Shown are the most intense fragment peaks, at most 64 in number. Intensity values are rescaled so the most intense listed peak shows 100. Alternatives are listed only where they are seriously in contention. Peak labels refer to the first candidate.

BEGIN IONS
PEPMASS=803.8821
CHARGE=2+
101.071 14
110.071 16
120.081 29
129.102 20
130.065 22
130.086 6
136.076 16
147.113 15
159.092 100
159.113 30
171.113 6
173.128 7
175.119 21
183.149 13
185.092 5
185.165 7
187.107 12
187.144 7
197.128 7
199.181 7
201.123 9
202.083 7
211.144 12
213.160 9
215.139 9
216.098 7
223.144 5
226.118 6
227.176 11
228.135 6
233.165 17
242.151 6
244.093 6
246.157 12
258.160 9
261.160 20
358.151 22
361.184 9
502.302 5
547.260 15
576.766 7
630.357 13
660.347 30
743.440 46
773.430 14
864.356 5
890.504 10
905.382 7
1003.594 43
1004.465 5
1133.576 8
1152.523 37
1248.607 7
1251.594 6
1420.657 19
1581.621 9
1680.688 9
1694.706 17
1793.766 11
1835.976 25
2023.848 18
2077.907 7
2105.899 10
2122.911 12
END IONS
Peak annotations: {"175.119": "y1 +R", "246.157": "y2 +A", "361.184": "y3 +D", "547.260": "y4 +W", "660.347": "y5 +L", "773.430": "y6 +I", "1133.576": "y9 +SC(+57.02)L", "1248.607": "y10 +D", "1420.657": "y12 +GD", "187.107": "b2 +SV", "226.118": "b3-H2O", "159.113": "a2", "159.092": "immonium W"}
Best hit: SVGDDSC(+57.02)LILWDAR (confident, 99%)
Modified residues: carbamidomethylation on C7
Elemental formula: C68H107N19O24S
Share of listed intensity explained: 30%
Cleavages seen: 9 of 13
Observed mass: 1605.750 Da
Termini: one end was not made by the enzyme

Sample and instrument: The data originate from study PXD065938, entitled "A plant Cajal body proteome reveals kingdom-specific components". This one is from Nicotiana benthamiana. Experimental condition: material: leaf nuclear fractions and isolated Cajal bodies; extract: fluorescence-activated sorted nuclei and particles, crosslink reversed; method: label-free, Orbitrap Exploris 480, top20 HCD; pooled peak list. The protease here was trypsin. Multiply charged fragments may be listed at their singly charged m/z, since the data were charge-deconvoluted.